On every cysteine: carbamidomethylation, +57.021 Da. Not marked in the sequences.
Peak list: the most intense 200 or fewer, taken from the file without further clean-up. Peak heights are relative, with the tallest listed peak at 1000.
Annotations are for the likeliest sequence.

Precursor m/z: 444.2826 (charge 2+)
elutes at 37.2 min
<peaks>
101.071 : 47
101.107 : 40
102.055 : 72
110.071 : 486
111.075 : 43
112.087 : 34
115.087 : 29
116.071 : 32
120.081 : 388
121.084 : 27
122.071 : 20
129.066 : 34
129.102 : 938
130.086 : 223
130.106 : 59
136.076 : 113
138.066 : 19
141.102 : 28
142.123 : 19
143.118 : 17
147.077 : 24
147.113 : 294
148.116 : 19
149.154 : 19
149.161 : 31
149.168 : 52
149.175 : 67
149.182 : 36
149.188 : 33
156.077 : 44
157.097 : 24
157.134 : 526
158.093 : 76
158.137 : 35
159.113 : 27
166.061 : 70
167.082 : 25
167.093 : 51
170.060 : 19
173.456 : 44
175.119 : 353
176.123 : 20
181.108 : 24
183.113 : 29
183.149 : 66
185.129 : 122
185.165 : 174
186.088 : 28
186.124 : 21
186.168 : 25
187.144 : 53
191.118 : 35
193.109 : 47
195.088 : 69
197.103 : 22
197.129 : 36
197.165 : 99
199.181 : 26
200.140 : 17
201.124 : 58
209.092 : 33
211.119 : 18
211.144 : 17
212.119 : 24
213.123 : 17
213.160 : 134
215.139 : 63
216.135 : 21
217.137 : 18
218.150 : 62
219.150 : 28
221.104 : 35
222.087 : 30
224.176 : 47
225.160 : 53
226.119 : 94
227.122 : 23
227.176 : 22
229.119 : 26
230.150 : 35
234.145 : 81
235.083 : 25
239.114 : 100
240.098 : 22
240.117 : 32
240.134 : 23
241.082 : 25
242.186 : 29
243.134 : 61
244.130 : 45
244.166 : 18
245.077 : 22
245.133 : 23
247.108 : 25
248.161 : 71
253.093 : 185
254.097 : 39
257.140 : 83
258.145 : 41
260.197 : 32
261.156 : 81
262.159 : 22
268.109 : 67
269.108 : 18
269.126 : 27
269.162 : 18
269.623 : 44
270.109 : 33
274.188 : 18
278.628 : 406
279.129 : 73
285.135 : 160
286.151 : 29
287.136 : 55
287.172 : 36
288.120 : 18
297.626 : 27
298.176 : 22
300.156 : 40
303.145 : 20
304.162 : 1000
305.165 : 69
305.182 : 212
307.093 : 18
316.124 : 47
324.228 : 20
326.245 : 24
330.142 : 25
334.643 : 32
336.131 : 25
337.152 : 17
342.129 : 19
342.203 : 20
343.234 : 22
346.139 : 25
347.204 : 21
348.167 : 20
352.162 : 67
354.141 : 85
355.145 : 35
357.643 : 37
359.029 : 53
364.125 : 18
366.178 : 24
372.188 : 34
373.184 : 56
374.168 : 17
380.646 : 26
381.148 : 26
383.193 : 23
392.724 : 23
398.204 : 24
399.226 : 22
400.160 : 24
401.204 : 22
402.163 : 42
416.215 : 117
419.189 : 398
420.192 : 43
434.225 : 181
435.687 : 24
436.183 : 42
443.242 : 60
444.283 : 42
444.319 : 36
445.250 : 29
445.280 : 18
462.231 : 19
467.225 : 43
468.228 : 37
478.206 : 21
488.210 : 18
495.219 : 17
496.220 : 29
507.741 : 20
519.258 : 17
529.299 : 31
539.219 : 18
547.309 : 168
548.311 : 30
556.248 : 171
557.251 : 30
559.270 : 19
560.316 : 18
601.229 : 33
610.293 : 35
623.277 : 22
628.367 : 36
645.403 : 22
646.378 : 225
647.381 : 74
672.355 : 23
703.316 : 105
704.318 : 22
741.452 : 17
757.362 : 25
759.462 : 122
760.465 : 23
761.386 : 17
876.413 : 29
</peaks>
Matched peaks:
y1 +K 147.113
y2 +T 248.161
y3 +G 305.182
y4 +E 434.225
y5 +I 547.309
y6 +V 646.378
y7 +L 759.462
b2 +KL 242.186
b7 741.452
y1-H2O 129.102
y1-NH3 130.086
y2-H2O 230.150
y3-H2O 287.172
y4-H2O 416.215
y5-H2O 529.299
y6-H2O 628.367
b2-H2O 224.176
b2-NH3 225.160
b3-NH3 324.228
a1 101.107
precursor^2 444.283
Imm-E 102.055
y1-H2O isotope 130.106
y1 isotope 148.116
y5 isotope 548.311
y6 isotope 647.381
y7 isotope 760.465
Shortlist:
1. KLVIEGTK 99%
Modified residues: none | Formula: C40H74N10O12 | Calculated mass: 886.5488 Da | Matched intensity: 24% | Backbone bonds with an ion: 7 of 7 | Protein's organism: Fusobacterium nucleatum | Measured neutral mass: 886.551 Da | Order not shown by the fragments: none

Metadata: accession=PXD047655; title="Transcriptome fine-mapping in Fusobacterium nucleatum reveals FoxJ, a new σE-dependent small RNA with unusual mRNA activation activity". Organism of origin: Fusobacterium nucleatum subsp. nucleatum ATCC 23726. The sample: strain: ATCC 23726; material: cells; genome: NZ_CP028109.1. Digested with trypsin. MS/MS on Orbitrap Fusion, fragmentation by HCD.